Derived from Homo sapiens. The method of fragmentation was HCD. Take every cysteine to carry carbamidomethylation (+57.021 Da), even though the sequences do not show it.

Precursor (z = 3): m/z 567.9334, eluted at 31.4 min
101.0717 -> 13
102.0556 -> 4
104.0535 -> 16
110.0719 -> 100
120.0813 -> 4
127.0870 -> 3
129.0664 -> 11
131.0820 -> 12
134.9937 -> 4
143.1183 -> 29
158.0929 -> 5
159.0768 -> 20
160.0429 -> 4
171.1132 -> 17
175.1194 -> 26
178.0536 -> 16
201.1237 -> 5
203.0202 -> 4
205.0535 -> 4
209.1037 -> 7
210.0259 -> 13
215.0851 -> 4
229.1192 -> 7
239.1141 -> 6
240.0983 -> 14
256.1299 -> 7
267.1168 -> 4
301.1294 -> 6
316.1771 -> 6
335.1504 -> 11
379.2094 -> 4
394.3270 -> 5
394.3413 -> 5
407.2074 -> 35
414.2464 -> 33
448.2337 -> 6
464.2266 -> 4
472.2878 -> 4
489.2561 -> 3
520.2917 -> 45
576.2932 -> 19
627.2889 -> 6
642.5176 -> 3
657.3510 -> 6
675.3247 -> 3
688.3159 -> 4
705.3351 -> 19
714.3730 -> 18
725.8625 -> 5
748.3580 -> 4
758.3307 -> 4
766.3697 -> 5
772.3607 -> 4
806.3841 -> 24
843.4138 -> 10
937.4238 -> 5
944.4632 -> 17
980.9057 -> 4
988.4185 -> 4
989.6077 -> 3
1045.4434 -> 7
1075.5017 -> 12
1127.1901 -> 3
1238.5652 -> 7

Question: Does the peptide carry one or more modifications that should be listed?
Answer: No, none.

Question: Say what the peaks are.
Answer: imm E (102.0556), imm M (104.0535), imm H (110.0719), a2 (131.0820), y1-NH3 (158.0929), b2 (159.0768), y1 (175.1194), internal AH (209.1037), b3 (256.1299), internal HY (301.1294), y3 (407.2074), b5 (464.2266), y4 (520.2917), b6 (627.2889), y5 (657.3510), y11++ (688.3159), y6 (714.3730), b7 (758.3307), y13++ (772.3607), y7 (843.4138), y8 (944.4632), b9 (988.4185), b10 (1045.4434), y9 (1075.5017), y10 (1238.5652)

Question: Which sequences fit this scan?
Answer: TGPAHYMTEGHLTMR (confident)

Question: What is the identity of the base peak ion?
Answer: You are looking at imm H at m/z 110.0719, which corresponds to the immonium ion of histidine.